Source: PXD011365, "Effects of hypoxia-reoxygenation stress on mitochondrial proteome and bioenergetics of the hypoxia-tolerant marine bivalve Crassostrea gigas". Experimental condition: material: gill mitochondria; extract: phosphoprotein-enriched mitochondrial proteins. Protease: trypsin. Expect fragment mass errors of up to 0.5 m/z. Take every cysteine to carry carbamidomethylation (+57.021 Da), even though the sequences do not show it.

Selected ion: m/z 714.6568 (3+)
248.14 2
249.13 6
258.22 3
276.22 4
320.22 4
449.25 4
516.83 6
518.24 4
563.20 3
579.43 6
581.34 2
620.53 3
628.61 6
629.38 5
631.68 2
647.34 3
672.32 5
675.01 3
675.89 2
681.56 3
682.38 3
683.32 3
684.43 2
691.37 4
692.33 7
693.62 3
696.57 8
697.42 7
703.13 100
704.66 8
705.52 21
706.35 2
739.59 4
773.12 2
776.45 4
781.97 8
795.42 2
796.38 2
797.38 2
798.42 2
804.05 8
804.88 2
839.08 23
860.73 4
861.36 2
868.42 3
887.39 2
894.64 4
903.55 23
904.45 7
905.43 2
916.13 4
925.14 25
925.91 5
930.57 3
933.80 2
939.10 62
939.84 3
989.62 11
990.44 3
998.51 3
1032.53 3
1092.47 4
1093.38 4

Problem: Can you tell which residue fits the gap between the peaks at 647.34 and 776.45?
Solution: Between the peaks lies a gap of 129.11, matching glutamate (E), for which the residue mass is 129.04.

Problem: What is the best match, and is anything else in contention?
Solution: QHAENEGNTEKQEEIEEK [firm]

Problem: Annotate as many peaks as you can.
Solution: 249.13 = b2-NH3 | 258.22 = y2-H2O | 276.22 = y2 | 518.24 = y4 | 563.20 = b5-NH3 | 581.34 = y9^2+ | 647.34 = y5 | 691.37 = b6-H2O | 776.45 = y6 | 781.97 = y13^2+ | 839.08 = y14^2+ | 903.55 = y15^2+ | 925.14 = b16-H2O^2+ | 939.10 = y16^2+ | 989.62 = b17-H2O^2+ | 1032.53 = y8

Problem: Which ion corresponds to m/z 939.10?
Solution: The ion y16^2+ accounts for m/z 939.10: the last 16 residues (AENEGNTEKQEEIEEK), charge 2+.

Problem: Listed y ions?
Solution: y2, y4, y5, y6, y8, y9, y13, y14, y15 and y16.

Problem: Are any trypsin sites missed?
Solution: Cleavage did not occur after K11; the total is 1.

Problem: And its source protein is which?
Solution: Armadillo repeat-containing protein 4 (CGI_10010784, K1PQZ3), residues 208 to 225; the same sequence is also encoded elsewhere (other genes: 3).